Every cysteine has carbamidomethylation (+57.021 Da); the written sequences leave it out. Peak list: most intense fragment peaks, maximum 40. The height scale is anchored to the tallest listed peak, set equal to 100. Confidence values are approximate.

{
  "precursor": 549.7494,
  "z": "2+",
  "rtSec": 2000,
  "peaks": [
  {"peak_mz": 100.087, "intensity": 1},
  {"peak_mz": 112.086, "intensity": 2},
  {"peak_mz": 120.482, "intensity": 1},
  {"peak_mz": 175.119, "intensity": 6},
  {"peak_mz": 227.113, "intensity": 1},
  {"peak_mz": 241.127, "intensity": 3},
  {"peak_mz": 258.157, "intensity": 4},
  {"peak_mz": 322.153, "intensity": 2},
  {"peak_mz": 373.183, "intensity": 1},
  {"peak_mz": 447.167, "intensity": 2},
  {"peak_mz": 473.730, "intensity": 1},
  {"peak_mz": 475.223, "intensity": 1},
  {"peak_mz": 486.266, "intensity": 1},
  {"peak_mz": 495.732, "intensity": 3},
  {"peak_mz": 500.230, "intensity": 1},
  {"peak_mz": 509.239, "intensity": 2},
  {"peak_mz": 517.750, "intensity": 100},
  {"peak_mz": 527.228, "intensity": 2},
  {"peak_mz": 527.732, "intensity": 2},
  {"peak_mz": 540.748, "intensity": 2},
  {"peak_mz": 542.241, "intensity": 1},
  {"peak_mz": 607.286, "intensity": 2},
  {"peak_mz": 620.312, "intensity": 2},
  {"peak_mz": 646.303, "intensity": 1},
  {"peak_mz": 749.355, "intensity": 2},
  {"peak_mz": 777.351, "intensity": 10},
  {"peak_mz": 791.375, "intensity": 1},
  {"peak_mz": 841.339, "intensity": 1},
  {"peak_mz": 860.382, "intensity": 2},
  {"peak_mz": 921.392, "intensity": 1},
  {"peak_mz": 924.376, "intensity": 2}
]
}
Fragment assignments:
  175.119 y1
  322.153 y2
  841.339 y6
  258.157 b2
  486.266 b4
  646.303 b5
  777.351 b6
  924.376 b7
  241.127 b2-17
  860.382 b7-64
  517.750 precursor-64(2+)
  540.748 precursor-18(2+)
  112.086 immonium R-17
Potential peptides:
  TRVECMM[Oxidation]R - 95%
  TRVECM[Oxidation]MR - 5%
Positional isomers that this scan does not fully resolve.
Mods: oxidation on M7
Mass error: +5.7 ppm
Intensity explained: 83%
Cleavages seen: 5 of 7
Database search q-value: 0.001
Observed mass: 1097.484 Da

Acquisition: The digest was prepared with trypsin. Mass spectrometer Orbitrap Exploris 480, fragmentation HCD.